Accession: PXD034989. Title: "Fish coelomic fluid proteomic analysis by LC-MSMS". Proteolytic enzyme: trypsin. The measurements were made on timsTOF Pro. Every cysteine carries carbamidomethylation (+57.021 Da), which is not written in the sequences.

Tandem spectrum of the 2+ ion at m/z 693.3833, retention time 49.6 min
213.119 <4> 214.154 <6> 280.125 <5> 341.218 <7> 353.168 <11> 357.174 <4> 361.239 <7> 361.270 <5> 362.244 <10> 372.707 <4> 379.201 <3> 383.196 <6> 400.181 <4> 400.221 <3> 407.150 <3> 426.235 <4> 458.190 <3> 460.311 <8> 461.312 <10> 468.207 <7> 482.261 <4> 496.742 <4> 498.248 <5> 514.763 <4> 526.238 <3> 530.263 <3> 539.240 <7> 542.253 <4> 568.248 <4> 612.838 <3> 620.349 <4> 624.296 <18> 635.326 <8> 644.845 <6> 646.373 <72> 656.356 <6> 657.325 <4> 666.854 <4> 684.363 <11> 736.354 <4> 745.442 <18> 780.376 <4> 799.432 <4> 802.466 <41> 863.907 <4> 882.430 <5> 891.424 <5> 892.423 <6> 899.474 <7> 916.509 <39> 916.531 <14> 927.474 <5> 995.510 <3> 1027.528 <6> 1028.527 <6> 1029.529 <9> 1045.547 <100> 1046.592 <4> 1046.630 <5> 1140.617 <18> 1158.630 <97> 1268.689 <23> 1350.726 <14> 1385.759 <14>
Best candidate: VQIENGVGEVTLK
Assignment confidence: 99%
Modifications: none
Formula: C60H104N16O21
Theoretical neutral mass: 1384.7562 Da
Error: -3.0 ppm
Intensity explained: 67%
Source protein: Complement C3-like (LOC116064053, A0A8D0AA77)
Residues: 293-305
Stretches of unproven order: V1-Q2, G8-E9, T11-K13
What each peak is: 361.239 = y3+ +TLK | 460.311 = y4+ +V | 646.373 = y6+ +GE | 745.442 = y7+ +V | 802.466 = y8+ +G | 916.509 = y9+ +N | 1045.547 = y10+ +E | 1158.630 = y11+ +I | 341.218 = b3+ +VQI | 899.474 = y9-NH3+ | 1027.528 = y10-H2O+ | 1028.527 = y10-NH3+ | 514.763 = y10-NH3++ | 1140.617 = y11-H2O+ | 1268.689 = y12-H2O+ | 624.296 = b6-NH3+ | 780.376 = b8-NH3+ | 1385.759 = p+ | 357.174 = internal IEN | 400.181 = internal ENGV